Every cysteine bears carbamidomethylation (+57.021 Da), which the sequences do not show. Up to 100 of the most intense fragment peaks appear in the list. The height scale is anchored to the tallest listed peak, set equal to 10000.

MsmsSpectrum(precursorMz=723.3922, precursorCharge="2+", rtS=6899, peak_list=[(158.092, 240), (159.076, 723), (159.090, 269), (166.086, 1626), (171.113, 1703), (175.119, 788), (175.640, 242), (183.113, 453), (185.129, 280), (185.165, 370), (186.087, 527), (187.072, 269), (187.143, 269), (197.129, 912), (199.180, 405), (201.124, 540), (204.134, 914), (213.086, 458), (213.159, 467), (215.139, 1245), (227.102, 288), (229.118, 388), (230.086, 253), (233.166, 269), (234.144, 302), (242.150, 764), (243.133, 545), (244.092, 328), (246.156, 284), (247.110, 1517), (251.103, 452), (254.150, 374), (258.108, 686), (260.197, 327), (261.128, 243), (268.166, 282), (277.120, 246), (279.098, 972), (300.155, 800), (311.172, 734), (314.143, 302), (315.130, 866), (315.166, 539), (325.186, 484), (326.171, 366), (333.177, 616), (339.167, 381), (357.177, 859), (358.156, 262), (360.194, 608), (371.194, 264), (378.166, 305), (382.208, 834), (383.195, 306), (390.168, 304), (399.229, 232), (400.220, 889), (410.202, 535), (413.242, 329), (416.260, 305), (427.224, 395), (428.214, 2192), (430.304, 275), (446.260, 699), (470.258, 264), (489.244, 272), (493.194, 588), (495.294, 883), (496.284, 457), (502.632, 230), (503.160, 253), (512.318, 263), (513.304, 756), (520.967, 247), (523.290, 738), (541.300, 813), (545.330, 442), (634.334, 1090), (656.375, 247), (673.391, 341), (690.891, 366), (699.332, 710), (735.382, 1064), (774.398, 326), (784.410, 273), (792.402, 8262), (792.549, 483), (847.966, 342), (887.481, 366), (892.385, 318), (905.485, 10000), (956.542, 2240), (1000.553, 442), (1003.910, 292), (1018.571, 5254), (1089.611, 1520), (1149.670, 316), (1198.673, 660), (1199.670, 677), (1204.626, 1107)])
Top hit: LGAN(deam)AILGTSMAVAR, firm, 99%
Mods: deamidation on N4 | Molecular formula: C61H108N18O20S | Theoretical neutral mass: 1444.7708 Da | Precursor mass error: -0.7 ppm | Share of listed intensity explained: 57% | Bond coverage: 11 of 14 | Observed mass: 1444.770 Da | Stretches of unproven order: L1-G2, S10-M11, A12-V13
Annotated peaks: 175.119: y(1) | 246.156: y(2) | 416.260: y(4) | 634.334: y(6) | 735.382: y(7) | 792.402: y(8) | 905.485: y(9) | 1018.571: y(10) | 1089.611: y(11) | 1204.626: y(12) | 171.113: b(2) | 242.150: b(3) | 357.177: b(4) | 428.214: b(5) | 541.300: b(6) | 158.092: y(1)-NH3 | 774.398: y(8)-H2O | 887.481: y(9)-H2O | 1000.553: y(10)-H2O | 339.167: b(4)-H2O | 410.202: b(5)-H2O | 523.290: b(6)-H2O | 400.220: a(5) | 513.304: a(6) | 159.076: GT internal | 185.129: AI internal | 187.072: AN(deam) internal | 244.092: GAN(deam) internal | 258.108: AN(deam)A internal | 300.155: N(deam)AI internal | 315.130: GAN(deam)A internal | 371.194: AN(deam)AI internal | 413.242: N(deam)AIL internal

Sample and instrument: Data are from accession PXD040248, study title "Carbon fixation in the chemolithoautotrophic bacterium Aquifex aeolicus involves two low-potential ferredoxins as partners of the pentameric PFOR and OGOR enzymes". Sample origin: Aquifex aeolicus. For digestion, trypsin was used. Acquired on Q Exactive with HCD.